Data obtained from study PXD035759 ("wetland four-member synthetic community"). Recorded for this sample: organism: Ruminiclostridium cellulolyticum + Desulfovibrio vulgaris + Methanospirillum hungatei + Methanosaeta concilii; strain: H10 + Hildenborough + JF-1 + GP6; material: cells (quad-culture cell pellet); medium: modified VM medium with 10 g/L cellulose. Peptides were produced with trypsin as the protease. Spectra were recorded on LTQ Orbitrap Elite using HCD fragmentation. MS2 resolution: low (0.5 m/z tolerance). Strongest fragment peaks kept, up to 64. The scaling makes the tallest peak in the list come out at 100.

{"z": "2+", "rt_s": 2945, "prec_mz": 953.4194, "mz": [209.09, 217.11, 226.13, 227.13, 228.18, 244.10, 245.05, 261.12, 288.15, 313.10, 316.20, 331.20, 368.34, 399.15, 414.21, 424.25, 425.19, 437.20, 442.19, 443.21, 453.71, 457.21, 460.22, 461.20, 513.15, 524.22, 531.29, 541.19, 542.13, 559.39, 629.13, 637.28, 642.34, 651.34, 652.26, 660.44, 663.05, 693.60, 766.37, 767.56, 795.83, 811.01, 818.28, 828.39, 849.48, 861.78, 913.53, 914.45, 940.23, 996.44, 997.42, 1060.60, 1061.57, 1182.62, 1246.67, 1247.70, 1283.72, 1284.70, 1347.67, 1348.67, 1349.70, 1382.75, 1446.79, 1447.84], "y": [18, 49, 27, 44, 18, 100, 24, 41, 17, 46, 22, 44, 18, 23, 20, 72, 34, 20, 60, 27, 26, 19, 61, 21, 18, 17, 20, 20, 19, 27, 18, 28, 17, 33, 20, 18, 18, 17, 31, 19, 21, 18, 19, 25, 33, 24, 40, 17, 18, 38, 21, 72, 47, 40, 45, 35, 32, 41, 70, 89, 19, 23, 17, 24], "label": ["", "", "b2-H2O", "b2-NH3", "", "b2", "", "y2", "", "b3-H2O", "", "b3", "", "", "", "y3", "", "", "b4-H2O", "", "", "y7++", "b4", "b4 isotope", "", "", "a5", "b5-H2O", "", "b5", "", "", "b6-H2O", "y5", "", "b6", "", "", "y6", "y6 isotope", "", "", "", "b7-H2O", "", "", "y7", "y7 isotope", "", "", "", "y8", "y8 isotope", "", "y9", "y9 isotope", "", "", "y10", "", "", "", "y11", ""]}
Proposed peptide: DQSEVTWFM[+15.9949]DNIYNK, probability 99%
Mods: oxidation on M9; Elemental formula: C84H120N20O29S; Theoretical neutral mass: 1904.8251 Da; Mass error: -0.4 ppm; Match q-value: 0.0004